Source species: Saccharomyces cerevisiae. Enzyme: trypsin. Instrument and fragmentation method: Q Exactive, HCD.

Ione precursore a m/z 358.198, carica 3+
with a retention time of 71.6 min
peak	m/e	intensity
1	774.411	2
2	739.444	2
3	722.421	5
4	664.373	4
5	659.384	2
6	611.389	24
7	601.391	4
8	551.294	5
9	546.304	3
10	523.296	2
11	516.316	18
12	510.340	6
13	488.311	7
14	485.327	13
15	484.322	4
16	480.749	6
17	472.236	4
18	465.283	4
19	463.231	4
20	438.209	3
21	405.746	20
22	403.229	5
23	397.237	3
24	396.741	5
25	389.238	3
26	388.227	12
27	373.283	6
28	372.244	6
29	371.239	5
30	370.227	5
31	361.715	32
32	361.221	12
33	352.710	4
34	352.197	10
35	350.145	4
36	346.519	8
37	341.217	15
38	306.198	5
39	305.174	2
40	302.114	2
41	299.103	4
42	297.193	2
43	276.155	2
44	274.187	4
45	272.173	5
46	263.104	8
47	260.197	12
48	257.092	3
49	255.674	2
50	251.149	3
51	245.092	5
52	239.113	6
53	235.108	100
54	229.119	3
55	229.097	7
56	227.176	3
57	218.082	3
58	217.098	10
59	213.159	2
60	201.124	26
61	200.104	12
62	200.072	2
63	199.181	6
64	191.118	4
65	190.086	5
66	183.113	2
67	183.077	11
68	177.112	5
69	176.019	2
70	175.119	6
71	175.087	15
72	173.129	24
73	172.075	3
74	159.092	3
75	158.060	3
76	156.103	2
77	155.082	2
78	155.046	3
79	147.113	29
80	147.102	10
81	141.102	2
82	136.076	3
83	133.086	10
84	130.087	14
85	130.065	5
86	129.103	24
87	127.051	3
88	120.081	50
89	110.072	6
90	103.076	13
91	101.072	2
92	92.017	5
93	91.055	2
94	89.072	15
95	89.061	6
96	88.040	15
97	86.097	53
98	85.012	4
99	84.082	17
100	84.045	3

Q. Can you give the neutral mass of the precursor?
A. From (m/z − 1.00728) × 3 we get 1071.572 Da.

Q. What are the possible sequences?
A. DFAQTHILK
Match probability: 0.99

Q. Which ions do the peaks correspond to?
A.
147.113 → y1
260.197 → y2
373.283 → y3
510.340 → y4
255.674 → y4++
611.389 → y5
306.198 → y5++
739.444 → y6
370.227 → y6++
405.746 → y7++
263.104 → b2
129.103 → y1-H2O
130.087 → y1-NH3
297.193 → y5-H2O++
722.421 → y6-NH3
361.221 → y6-H2O++
361.715 → y6-NH3++
396.741 → y7-H2O++
397.237 → y7-NH3++
245.092 → b2-H2O
88.040 → a1
235.108 → a2
352.197 → prec-H2O+++
199.181 → internal-IL-CO
200.104 → internal-AQ
227.176 → internal-IL
239.113 → internal-TH
251.149 → internal-HI
438.209 → internal-AQTH
465.283 → internal-THIL
84.045 → immonium Q-NH3
84.082 → immonium K-NH3
86.097 → immonium L/I
101.072 → immonium Q
110.072 → immonium H
120.081 → immonium F